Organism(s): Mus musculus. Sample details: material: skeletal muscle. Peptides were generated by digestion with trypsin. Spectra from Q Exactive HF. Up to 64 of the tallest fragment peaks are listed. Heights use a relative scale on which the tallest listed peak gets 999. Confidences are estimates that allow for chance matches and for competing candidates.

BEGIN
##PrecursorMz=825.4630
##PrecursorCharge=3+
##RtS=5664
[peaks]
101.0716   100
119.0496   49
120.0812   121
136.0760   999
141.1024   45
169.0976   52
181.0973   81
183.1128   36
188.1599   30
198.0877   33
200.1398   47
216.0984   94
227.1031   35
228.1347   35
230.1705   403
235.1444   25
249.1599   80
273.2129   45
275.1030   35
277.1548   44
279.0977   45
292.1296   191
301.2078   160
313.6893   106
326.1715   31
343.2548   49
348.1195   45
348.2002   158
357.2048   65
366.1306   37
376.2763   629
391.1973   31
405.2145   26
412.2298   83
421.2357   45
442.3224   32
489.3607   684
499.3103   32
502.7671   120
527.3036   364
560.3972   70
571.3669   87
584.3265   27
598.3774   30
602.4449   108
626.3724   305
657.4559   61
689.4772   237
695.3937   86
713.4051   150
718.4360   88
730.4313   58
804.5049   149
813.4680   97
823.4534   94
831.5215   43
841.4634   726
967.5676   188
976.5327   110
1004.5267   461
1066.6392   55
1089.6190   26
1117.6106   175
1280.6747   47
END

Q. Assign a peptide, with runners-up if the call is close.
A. [TMT6plex]-APEVSQYIYQVYDSILK[TMT6plex]
Conf.: 99%
Could also be: none

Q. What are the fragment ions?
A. 376.28: y1+ | 489.36: y2+ | 602.44: y3+ | 689.48: y4+ | 804.50: y5+ | 967.57: y6+ | 1066.64: y7+ | 301.21: b1+ | 527.30: b3+ | 626.37: b4+ | 713.41: b5+ | 841.46: b6+ | 1004.53: b7+ | 1117.61: b8+ | 1280.67: b9+ | 695.39: b5-H2O+ | 823.45: b6-H2O+ | 273.21: a1+ | 499.31: a3+ | 598.38: a4+ | 813.47: a6+ | 976.53: a7+ | 1089.62: a8+ | 198.09: int(SQ-H2O) | 200.14: int(QV-CO) | 216.10: int(SQ) | 227.10: int(PE) | 228.13: int(QV) | 249.16: int(YI-CO) | 277.15: int(YI) | 279.10: int(YD) | 292.13: int(QY) | 326.17: int(PEV) | 348.12: int(YDS-H2O) | 366.13: int(YDS) | 391.20: int(YQV) | 405.21: int(QYI) | 101.07: Imm-Q | 136.08: Imm-Y | 230.17: cleaved tag

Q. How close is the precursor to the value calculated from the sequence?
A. Computed m/z 825.4576, giving +6.5 ppm error.

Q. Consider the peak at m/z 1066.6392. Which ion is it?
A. Ion y7+ is the peak at m/z 1066.6392: the last 7 residues (VYDSILK), charge 1+.

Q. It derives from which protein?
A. AP-2 complex subunit beta (Ap2b1, Q9DBG3), residues 920 to 936.